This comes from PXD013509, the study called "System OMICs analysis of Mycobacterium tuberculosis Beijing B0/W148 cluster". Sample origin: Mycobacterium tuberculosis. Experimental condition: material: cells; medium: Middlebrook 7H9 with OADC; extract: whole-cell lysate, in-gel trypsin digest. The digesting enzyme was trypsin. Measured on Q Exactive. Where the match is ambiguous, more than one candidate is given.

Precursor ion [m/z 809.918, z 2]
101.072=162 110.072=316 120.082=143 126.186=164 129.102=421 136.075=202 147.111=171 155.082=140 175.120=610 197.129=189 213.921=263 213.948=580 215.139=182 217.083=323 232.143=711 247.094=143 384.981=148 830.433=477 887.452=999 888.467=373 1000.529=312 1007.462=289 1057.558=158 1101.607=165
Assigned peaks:
m/z 175.12: y1
m/z 217.08: b2
m/z 830.43: y8
m/z 887.45: y9
m/z 1000.53: y10
m/z 1101.61: y11
Peptide call: TDVTTTLGPGATVTER 90%
Modifications: none; Monoisotopic mass: 1617.8210 Da; Backbone bonds with an ion: 6 of 15; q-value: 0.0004; Organism: Mycobacterium tuberculosis; Stretches of unproven order: T1-D2, V3-T5, P9-E15